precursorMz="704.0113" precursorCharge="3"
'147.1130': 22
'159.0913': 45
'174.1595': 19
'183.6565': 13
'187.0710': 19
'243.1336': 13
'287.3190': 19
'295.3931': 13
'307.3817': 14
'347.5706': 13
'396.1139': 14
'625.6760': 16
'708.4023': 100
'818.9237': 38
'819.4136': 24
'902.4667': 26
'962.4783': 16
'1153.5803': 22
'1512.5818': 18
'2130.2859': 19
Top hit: DATWLQELNHINQSSPEK
Conf.: 0.90
Modifications: none
Theoretical neutral mass: 2109.0127 Da
Error: -0.3 ppm
Backbone bonds with an ion: 5 of 17
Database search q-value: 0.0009
Taxon: Caenorhabditis elegans
Fragment matches: y1 147.1130; y8 902.4667; y10 1153.5803; y14²⁺ 818.9237; y16²⁺ 962.4783; b2 187.0710; immonium W 159.0913

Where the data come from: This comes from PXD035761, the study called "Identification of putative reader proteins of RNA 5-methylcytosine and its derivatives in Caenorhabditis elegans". Organism of origin: Caenorhabditis elegans. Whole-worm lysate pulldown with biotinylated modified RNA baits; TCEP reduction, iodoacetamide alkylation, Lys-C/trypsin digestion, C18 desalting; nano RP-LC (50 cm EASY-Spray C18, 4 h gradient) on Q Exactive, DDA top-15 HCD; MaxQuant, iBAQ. Digestion protease: trypsin. Analysis was carried out on Q Exactive. Processing: isotope clusters collapsed and converted to charge 1; other peaks left as measured.